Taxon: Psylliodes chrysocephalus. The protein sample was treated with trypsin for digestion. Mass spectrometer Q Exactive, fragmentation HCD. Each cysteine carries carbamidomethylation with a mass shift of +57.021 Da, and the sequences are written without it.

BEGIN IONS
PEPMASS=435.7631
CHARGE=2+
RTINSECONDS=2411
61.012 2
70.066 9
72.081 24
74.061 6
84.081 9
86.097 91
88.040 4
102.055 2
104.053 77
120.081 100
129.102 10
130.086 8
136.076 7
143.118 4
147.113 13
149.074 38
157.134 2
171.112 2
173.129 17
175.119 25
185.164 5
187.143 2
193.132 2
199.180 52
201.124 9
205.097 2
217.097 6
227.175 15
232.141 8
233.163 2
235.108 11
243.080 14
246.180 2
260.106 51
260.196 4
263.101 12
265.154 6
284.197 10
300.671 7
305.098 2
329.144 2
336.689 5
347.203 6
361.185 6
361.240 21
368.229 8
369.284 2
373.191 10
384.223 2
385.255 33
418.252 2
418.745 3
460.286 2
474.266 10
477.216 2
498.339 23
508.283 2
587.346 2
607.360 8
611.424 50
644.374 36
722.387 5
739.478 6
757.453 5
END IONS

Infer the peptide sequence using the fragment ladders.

Precursor m/z = 435.7631, charge = 2+, neutral mass = 869.512 Da.

In the y series, reading runs from the C-terminus and begins at water plus a proton (19.018):
y1 175.119: +156.101 = R
y3 385.255: +210.136 = a gap consistent with L/I + P
y4 498.339: +113.084 = L/I
y5 611.424: +113.085 = L/I
y6 739.478: +128.054 = Q
Between the last y ion and the whole peptide (MH+): 131.04 = M

b series, reading in from the N-terminus, initial value a proton (1.007):
b2 260.106: +259.099 = a gap consistent with C(+57.02) + V, or M + Q
b3 373.191: +113.085 = L/I

Sequence with mass gaps: MQLL<gap 210.136>R. Leu and Ile weigh the same, so both are written L.

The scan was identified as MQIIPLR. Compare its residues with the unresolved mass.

The gap of 210.136 is PL, calculated 210.137.
Peptide mass: 869.516 Da (calculated).

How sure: 90%
Ion assignments: 70.07 (P immonium), 86.10 (L/I immonium), 104.05 (M immonium), 175.12 (y1), 199.18 (int II-CO), 227.18 (int II), 243.08 (b2-NH3), 260.11 (b2), 368.23 (y3-NH3), 373.19 (b3), 385.26 (y3), 498.34 (y4), 611.42 (y5), 739.48 (y6)